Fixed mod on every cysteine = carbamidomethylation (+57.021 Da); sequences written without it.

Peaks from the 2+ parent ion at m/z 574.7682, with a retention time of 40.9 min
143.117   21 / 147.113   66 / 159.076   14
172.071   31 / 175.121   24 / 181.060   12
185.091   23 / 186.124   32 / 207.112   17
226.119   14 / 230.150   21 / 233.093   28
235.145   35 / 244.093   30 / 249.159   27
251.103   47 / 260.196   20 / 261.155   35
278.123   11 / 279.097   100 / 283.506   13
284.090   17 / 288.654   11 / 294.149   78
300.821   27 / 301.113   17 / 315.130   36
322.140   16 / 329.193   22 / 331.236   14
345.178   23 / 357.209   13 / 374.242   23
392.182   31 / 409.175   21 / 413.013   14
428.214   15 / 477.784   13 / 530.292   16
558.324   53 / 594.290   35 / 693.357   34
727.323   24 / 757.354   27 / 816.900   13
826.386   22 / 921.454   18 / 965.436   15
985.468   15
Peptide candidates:
  YDLYGKDM(+15.99)K (99%)
Formula: C51H77N11O17S | Calculated mass: 1147.5220 Da | Precursor error: -0.1 ppm | Matched intensity: 40% | Cleavages seen: 7 of 8 | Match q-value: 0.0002
Fragment assignments:
- y1, 147.113
- y2-CH4SO, 230.150
- a2, 251.103
- b2, 279.097
- y2, 294.149
- y3-CH4SO, 345.178
- b3, 392.182
- y3, 409.175
- y5-CH4SO, 530.292
- y5, 594.290
- y6-CH4SO, 693.357
- y6, 757.354
- y8, 985.468

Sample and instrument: The sample material stems from Rattus norvegicus. The sample: strain: Sprague-Dawley; material: liver; treatment: disulfiram; dose: 100 mg/kg body weight; medium: standard diet; time: 12 weeks. Protease for the digest: trypsin. Data were collected with HCD fragmentation on Q Exactive.